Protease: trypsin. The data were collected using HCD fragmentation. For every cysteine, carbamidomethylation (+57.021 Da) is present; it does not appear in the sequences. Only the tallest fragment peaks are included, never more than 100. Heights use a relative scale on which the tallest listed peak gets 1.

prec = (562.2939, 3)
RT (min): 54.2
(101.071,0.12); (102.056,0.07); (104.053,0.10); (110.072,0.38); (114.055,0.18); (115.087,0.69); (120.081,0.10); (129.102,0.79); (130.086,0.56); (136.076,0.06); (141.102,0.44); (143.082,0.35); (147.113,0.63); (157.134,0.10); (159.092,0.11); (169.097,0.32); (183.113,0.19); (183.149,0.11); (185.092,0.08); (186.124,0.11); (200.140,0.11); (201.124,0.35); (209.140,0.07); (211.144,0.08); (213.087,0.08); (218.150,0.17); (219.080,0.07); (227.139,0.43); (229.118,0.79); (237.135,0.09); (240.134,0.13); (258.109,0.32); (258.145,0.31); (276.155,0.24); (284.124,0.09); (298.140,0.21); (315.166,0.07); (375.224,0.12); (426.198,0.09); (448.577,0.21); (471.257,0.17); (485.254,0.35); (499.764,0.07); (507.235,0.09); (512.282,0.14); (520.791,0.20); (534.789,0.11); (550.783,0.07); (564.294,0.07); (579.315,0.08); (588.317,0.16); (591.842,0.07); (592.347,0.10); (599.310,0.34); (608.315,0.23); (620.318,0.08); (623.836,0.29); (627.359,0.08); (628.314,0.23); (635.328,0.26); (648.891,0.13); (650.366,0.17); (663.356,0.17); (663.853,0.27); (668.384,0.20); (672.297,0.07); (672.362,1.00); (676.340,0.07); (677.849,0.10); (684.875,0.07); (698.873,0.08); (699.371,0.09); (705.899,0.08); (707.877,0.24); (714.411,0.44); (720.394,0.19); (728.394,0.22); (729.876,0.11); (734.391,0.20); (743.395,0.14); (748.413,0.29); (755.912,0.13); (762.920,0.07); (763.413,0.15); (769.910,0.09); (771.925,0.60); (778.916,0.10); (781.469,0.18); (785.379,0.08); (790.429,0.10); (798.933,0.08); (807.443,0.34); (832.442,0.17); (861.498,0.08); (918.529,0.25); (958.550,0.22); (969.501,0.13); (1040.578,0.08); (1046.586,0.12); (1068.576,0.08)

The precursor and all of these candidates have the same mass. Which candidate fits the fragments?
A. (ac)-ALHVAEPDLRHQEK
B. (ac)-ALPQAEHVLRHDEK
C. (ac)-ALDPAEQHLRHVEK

C
The b and y ions that match come to 6 for A, 6 for B and 14 for C.

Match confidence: highly likely
Peaks accounted for: imm(Q) at 101.07, imm(E) at 102.06, imm(H) at 110.07, b1 at 114.06, y1-H2O at 129.10, y1-NH3 at 130.09, y1 at 147.11, b2 at 227.14, y2-H2O at 258.15, y2 at 276.16, int. DPA at 284.12, int. PAE at 298.14, y3 at 375.22, int. PAEQ at 426.20, y11³⁺ at 448.58, y4 at 512.28, y9-H2O²⁺ at 579.32, y9²⁺ at 588.32, y10²⁺ at 623.84, y11-H2O²⁺ at 663.36, y11-NH3²⁺ at 663.85, y5 at 668.38, y11²⁺ at 672.36, int. PAEQHL at 676.34, y12²⁺ at 729.88, y6 at 781.47, y7 at 918.53, y8 at 1046.59